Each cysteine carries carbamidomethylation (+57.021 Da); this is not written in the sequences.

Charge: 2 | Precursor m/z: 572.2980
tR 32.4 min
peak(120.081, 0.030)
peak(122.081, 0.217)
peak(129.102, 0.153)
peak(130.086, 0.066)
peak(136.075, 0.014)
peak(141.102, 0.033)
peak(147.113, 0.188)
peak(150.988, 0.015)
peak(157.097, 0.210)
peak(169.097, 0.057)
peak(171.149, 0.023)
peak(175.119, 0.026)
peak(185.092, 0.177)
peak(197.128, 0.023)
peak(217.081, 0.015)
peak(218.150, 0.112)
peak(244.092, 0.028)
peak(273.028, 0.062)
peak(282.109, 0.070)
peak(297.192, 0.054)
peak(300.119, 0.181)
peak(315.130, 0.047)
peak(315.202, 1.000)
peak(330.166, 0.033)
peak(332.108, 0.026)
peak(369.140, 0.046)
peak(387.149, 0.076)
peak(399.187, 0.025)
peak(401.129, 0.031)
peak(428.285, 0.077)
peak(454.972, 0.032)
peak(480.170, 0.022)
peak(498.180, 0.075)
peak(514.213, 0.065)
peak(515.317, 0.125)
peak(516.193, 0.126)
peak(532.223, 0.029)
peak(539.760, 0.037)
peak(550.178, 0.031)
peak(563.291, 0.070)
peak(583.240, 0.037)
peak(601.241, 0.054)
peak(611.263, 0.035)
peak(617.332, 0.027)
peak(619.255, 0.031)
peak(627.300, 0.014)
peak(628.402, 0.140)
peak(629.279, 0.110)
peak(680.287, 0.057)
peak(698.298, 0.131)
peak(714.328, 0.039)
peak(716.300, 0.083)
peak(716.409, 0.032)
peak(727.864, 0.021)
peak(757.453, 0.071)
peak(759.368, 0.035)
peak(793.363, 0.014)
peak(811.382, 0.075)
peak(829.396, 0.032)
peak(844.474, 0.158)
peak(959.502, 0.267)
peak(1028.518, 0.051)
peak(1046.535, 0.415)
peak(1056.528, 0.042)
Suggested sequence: PSDSELSIPAK, probability 99%
Formula: C49H82N12O19 | Monoisotopic mass: 1142.5819 Da | Intensity explained: 77% | Cleavages seen: 10 of 10 | Source protein: Dexamethasone-induced Ras-related protein 1 (RASD1, Q9Y272) | Taxon: Homo sapiens | Order taken from the database: none
Peak annotations:
- y1-H2O, 129.102
- y1-NH3, 130.086
- int PA-CO, 141.102
- y1, 147.113
- a2, 157.097
- int PA, 169.097
- b2, 185.092
- int SE, 217.081
- y2, 218.150
- b3-H2O, 282.109
- y3-H2O, 297.192
- b3, 300.119
- y3, 315.202
- int SEL, 330.166
- int DSE, 332.108
- b4-H2O, 369.140
- b4, 387.149
- y4, 428.285
- b5-H2O, 498.180
- y5, 515.317
- b5, 516.193
- p-H2O²⁺, 563.291
- b6-H2O, 611.263
- y6, 628.402
- b6, 629.279
- b7-H2O, 698.298
- b8-H2O, 811.382
- b8, 829.396
- y8, 844.474
- y9, 959.502
- y10-H2O, 1028.518
- y10, 1046.535

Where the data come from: The analysed material came from Homo sapiens. Method used for fragmentation: HCD.